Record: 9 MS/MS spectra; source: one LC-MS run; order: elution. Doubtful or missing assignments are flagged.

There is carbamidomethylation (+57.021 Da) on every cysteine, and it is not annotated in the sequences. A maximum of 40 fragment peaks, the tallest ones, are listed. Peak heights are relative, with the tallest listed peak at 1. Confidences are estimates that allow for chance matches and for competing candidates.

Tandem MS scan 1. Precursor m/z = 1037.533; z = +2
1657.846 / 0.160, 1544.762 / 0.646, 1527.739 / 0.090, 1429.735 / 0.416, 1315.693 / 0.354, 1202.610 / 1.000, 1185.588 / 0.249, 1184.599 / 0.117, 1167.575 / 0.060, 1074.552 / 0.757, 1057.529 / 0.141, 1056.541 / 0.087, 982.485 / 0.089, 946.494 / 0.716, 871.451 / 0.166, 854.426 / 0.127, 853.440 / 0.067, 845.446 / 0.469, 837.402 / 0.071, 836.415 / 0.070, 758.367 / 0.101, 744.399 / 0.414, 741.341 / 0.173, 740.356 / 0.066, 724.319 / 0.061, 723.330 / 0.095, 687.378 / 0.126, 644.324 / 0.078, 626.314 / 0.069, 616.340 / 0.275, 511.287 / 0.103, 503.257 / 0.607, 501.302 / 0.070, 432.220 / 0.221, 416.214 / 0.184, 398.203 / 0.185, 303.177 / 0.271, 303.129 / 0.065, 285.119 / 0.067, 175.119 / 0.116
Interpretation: LSNTLDNLQQTTGAIAEQR via the M+1 peak
Conf.: firm, 99%
Other contenders: none
Explained intensity: 95% | Order not shown by the fragments: L1-T4
Annotation: y1+ = 175.12, y2+ = 303.18, y3+ = 432.22, y4+ = 503.26, y5+ = 616.34, y6+ = 687.38, y7+ = 744.40, y8+ = 845.45, y9+ = 946.49, y10+ = 1074.55, y11+ = 1202.61, y12+ = 1315.69, y13+ = 1429.74, y14+ = 1544.76, y15+ = 1657.85, b4+ = 416.21, b6+ = 644.32, b7+ = 758.37, b8+ = 871.45, y10-H2O+ = 1056.54, y10-NH3+ = 1057.53, y11-H2O+ = 1184.60, y11-NH3+ = 1185.59, y14-NH3+ = 1527.74, b4-H2O+ = 398.20, b5-H2O+ = 511.29, b6-H2O+ = 626.31, b7-H2O+ = 740.36, b7-NH3+ = 741.34, b8-H2O+ = 853.44, b8-NH3+ = 854.43, b9-NH3+ = 982.49, internal SNT-H2O = 285.12, internal SNT = 303.13

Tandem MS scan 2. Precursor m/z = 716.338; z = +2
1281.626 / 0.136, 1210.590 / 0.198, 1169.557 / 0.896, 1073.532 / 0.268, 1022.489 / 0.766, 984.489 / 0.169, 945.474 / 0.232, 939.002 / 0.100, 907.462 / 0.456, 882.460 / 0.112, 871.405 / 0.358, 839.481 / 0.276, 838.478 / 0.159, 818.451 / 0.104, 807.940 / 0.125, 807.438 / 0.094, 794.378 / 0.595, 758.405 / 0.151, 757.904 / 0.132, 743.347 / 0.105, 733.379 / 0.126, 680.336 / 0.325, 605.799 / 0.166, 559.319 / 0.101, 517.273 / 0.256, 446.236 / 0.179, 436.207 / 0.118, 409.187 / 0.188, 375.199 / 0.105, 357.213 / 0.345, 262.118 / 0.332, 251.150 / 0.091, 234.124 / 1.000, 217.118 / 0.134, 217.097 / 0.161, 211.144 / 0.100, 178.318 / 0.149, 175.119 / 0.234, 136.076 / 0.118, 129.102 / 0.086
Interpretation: NFFDLNYAAAER via the M+1 peak
Conf.: firm, 99%
Other contenders: none
Explained intensity: 56% | Order not shown by the fragments: N1-F2, A10-E11
Annotation: y1+ = 175.12, y3+ = 375.20, y4+ = 446.24, y5+ = 517.27, y6+ = 680.34, y7+ = 794.38, y8+ = 907.46, y9+ = 1022.49, y10+ = 1169.56, b2+ = 262.12, b3+ = 409.19, a2+ = 234.12, Y immonium = 136.08

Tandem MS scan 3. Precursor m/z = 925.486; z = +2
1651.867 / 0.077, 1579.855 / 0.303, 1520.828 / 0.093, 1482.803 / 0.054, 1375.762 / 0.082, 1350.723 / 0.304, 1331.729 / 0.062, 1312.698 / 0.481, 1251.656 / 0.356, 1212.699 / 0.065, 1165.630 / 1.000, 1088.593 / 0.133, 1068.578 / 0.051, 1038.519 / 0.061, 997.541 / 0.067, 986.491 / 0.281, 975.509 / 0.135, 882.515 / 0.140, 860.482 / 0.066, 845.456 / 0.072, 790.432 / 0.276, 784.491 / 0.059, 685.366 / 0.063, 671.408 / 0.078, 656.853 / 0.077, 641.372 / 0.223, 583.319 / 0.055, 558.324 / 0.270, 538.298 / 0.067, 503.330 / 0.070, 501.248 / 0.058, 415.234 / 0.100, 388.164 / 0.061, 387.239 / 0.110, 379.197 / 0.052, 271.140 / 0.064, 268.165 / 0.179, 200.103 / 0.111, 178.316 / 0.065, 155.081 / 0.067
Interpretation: SMAGQYDQAILLPNSLK via the M+1 peak
Conf.: tentative, 45%
Other contenders: AM(+15.99)AGQYDQAILLPNSLK via the M+1 peak (speculative, 5%); SMAGQYDQ(+0.98)AILLPNSLK (speculative, 5%)
Annotation (first sequence): y5+ = 558.32, y6+ = 671.41, y7+ = 784.49

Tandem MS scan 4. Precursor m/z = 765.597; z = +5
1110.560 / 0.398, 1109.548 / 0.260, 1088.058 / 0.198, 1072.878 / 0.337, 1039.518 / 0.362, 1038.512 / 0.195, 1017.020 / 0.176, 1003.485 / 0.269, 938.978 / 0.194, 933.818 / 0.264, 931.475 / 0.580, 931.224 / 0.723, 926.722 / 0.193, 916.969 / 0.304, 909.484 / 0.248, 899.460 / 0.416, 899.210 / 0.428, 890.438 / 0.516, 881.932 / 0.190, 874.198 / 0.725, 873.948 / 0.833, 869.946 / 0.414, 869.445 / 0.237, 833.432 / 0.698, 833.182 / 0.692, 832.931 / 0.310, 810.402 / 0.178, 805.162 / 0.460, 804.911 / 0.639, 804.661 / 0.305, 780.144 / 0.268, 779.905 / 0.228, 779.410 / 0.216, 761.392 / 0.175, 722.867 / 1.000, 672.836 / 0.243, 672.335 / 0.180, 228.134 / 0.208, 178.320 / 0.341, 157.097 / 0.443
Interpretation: GGDVELAKDIAMHVAASNPEFLLPSEVSAEAIEREK via the M+1 peak
Conf.: tentative, 60%
Other contenders: none
Annotation: y13++ = 722.87, y14++ = 779.41, y16++ = 909.48, b18++ = 890.44, b20++ = 1003.49, b18-NH3++ = 881.93, y14++ isotope = 779.91

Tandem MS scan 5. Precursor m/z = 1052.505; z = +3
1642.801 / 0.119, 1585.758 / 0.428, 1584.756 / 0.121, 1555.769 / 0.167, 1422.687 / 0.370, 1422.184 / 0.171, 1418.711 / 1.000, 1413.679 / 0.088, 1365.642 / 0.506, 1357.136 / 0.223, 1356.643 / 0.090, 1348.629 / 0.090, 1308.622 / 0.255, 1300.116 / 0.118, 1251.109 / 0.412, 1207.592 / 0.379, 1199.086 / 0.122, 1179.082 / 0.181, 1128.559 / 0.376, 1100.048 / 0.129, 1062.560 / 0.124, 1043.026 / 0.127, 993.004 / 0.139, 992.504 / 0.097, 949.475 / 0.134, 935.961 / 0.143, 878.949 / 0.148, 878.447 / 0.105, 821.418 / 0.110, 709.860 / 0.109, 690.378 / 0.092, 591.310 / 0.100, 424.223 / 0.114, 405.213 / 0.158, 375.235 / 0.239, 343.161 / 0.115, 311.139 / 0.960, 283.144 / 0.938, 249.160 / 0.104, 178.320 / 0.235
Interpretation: FYINDSGTGNTLDLSHPCVLQMVTDSLR via the M+2 peak
Conf.: firm, 98%
Other contenders: none
Explained intensity: 88% | Order not shown by the fragments: F1-Y2, P17-V19, T24-D25, S26-R28
Annotation: y3+ = 375.24, y5+ = 591.31, y6+ = 690.38, y7+ = 821.42, y8+ = 949.48, y9+ = 1062.56, y12+ = 1418.71, y12++ = 709.86, y13+ = 1555.77, y14+ = 1642.80, y15++ = 878.45, y16++ = 935.96, y17++ = 992.50, y18++ = 1043.03, y19++ = 1100.05, y20++ = 1128.56, y21++ = 1179.08, y22++ = 1207.59, y23++ = 1251.11, y24++ = 1308.62, y25++ = 1365.64, y26++ = 1422.18, b2+ = 311.14, b3+ = 424.22, y22-NH3++ = 1199.09, y24-NH3++ = 1300.12, y25-H2O++ = 1356.64, y25-NH3++ = 1357.14, y26-NH3++ = 1413.68, a2+ = 283.14, internal IND = 343.16, y15++ isotope = 878.95, y17++ isotope = 993.00, y26++ isotope = 1422.69

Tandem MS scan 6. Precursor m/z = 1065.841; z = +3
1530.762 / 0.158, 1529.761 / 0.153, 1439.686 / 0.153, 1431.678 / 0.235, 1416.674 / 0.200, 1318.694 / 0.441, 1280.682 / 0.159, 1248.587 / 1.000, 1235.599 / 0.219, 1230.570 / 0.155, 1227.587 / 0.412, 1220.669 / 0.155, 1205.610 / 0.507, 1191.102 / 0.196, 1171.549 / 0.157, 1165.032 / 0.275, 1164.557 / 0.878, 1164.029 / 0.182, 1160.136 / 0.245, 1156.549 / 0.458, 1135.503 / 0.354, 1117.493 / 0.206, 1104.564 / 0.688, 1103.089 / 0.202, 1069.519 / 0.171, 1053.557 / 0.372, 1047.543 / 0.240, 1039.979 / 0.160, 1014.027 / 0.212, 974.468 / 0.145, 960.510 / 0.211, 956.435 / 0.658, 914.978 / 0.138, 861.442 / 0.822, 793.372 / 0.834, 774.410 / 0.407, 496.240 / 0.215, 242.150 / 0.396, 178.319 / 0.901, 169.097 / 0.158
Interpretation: FTLDHADSTFLPALSM(+15.99)GFASIYPAEYADK via the M+1 peak
Conf.: good, 90%
Other contenders: none
Explained intensity: 38% | Order not shown by the fragments: F1-F10, P12-A13, S15-M16, G17-F18, P23-E25, Y26-K29
Annotation: y4+ = 496.24, y7+ = 793.37, y8+ = 956.44, y9+ = 1069.52, y10+ = 1156.55, y11+ = 1227.59, y13+ = 1431.68, b10+ = 1135.50, b11+ = 1248.59, b13+ = 1416.67, b14+ = 1529.76, b10-H2O+ = 1117.49, b11-H2O+ = 1230.57, b14+ isotope = 1530.76

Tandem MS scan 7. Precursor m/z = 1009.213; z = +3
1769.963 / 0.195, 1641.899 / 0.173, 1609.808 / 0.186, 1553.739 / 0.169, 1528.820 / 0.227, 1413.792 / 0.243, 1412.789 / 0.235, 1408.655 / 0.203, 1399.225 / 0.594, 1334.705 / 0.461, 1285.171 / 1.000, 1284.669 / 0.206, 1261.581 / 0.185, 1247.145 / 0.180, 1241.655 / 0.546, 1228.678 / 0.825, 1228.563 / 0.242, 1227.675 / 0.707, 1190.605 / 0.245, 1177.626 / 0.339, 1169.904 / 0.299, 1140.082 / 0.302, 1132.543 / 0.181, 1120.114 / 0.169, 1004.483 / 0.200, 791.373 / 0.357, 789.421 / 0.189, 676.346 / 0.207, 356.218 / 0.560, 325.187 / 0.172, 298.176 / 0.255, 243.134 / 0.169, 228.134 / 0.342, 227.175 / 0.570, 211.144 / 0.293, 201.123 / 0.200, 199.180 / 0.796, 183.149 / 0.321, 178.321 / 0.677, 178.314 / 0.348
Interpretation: IIEVSGADIEN(+0.98)IQLDGKPLTDLLMAPTR via the M+2 peak
Conf.: tentative, 45%
Other contenders: IIEVSGADIENIQ(+0.98)LDGKPLTDLLMAPTR via the M+2 peak (speculative, 35%); IIEVSGADIENIQLDGKPLTDLLMAPTR via the M+3 peak (speculative, 5%)
Annotation (first sequence): y11+ = 1227.68, y13+ = 1412.79, y20++ = 1120.11, y21++ = 1177.63, y23++ = 1241.66, y24++ = 1285.17, y25++ = 1334.71, y26++ = 1399.23, b2+ = 227.18, b3+ = 356.22, a2+ = 199.18, internal PL-CO = 183.15, internal PL = 211.14, internal IE = 243.13, y11+ isotope = 1228.68, y13+ isotope = 1413.79

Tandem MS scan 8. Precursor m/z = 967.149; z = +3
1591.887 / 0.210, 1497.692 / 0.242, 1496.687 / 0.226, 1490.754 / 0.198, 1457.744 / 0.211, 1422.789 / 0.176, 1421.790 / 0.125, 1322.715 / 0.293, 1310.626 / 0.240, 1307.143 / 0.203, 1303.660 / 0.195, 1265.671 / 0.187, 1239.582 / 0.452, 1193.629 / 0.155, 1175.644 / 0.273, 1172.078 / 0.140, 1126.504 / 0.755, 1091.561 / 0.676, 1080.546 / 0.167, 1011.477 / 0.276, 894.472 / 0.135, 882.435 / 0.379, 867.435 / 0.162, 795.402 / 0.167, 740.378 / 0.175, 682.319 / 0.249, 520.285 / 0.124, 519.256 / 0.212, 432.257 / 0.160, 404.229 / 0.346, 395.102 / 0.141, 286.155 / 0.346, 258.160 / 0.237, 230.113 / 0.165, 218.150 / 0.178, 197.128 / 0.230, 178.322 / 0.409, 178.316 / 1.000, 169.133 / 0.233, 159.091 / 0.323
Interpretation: VWANEIIHGAPTLGEALDESLYDWAK via the M+1 peak
Conf.: firm, 99%
Other contenders: none
Explained intensity: 51% | Order not shown by the fragments: V1-W2, A3-A10, P11-L13, G14-E15, A25-K26
Annotation: y2+ = 218.15, y3+ = 404.23, y4+ = 519.26, y5+ = 682.32, y6+ = 795.40, y7+ = 882.44, y8+ = 1011.48, y9+ = 1126.50, y10+ = 1239.58, y11+ = 1310.63, y13+ = 1496.69, y24++ = 1307.14, b2+ = 286.16, b10+ = 1091.56, a2+ = 258.16, W immonium = 159.09, y13+ isotope = 1497.69

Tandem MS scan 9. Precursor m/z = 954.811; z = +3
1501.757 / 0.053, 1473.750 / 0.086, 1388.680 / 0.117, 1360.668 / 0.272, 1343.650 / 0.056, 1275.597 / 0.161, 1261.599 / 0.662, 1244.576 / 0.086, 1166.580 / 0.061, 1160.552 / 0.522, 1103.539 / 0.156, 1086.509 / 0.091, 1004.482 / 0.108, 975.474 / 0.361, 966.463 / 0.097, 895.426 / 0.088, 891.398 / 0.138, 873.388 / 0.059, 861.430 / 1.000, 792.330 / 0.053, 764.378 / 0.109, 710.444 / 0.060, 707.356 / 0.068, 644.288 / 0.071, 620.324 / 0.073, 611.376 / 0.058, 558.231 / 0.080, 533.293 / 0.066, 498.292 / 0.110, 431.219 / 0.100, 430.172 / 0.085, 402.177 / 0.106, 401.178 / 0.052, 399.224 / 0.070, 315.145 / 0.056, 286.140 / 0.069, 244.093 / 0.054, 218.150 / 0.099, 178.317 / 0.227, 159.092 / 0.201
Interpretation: GADWQSFVLVDGLLVTGQNPGSSSEVAK via the M+1 peak
Conf.: good, 85%
Other contenders: GADWQSFVIVDGLLVTGQNPGSSSEVAK via the M+1 peak (speculative, 5%)
Explained intensity: 83% | Order not shown by the fragments: G1-D3, S6-F7, V10-G12, G17-Q18, S24-V26, A27-K28
Annotation (first sequence): y2+ = 218.15, y5+ = 533.29, y6+ = 620.32, y7+ = 707.36, y8+ = 764.38, y9+ = 861.43, y9++ = 431.22, y10+ = 975.47, y12+ = 1160.55, y13+ = 1261.60, y14+ = 1360.67, y15+ = 1473.75, b3+ = 244.09, b4+ = 430.17, b5+ = 558.23, b7+ = 792.33, b8+ = 891.40, b9+ = 1004.48, b12+ = 1275.60, b13+ = 1388.68, b14+ = 1501.76, y13-NH3+ = 1244.58, y14-NH3+ = 1343.65, b8-H2O+ = 873.39, a4+ = 402.18, internal DGL = 286.14, internal WQ = 315.15, internal DGLL = 399.22, internal TGQN = 401.18, W immonium = 159.09

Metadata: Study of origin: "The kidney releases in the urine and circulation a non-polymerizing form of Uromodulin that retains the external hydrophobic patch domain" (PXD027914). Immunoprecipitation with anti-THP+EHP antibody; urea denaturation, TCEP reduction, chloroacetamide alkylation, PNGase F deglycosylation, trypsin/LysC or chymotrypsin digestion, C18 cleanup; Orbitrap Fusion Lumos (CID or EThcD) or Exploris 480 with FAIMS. Experimental condition: organism: Homo sapiens; method: Orbitrap Fusion Lumos, trypsin digest, EThcD. The protease used was trypsin. MS2 fragmentation method: HCD.